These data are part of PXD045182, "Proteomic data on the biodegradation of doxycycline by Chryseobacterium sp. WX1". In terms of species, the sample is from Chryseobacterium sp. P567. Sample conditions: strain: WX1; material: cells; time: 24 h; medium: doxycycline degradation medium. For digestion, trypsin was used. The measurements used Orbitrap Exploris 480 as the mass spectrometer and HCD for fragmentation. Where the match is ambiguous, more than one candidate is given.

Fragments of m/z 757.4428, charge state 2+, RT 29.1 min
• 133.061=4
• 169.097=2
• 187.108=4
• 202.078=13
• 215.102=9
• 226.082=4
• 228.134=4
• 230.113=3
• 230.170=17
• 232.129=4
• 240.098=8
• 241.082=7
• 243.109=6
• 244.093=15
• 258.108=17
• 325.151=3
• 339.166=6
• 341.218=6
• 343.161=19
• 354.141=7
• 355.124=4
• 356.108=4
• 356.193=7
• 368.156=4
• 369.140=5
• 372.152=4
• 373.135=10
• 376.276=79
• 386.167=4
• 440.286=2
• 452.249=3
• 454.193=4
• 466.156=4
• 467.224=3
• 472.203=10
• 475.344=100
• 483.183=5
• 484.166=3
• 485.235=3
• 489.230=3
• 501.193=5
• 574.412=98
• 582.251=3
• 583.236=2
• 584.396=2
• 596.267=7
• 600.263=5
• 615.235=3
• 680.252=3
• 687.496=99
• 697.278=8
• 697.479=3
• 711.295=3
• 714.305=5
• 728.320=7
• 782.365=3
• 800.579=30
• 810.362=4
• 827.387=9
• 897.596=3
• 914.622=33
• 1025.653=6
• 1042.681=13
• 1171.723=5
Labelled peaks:
475.34	y2
687.50	y4
574.41	y3
376.28	y1
914.62	y6
800.58	y5
343.16	b3
230.17	intact tag
258.11	internal-QE
244.09	internal-DQ
1042.68	y7
472.20	b4
373.14	internal-DQE
215.10	b2
827.39	b7
697.28	b6-NH3
240.10	internal-QE-H2O
356.19	internal-QNL
354.14	internal-EQN-H2O
1025.65	y7-NH3
243.11	internal-QN
341.22	internal-NLL
714.31	b6
501.19	internal-DQEQ
1171.72	y8
600.26	b5
386.17	internal-QEQ
372.15	internal-EQN
454.19	b4-H2O
355.12	internal-DQE-H2O
368.16	internal-QEQ-H2O
810.36	b7-NH3
187.11	a2
228.13	internal-NL
897.60	y6-NH3
485.24	internal-EQNL
582.25	b5-H2O
230.11	internal-QE-CO
325.15	b3-H2O
440.29	internal-NLLV
583.24	b5-NH3
Leading candidate: VDQEQNLLVVK[TMT6plex] [0.99]
Calculated mass: 1512.8714 Da; Matched intensity: 87%; Bonds covered: 9 of 10; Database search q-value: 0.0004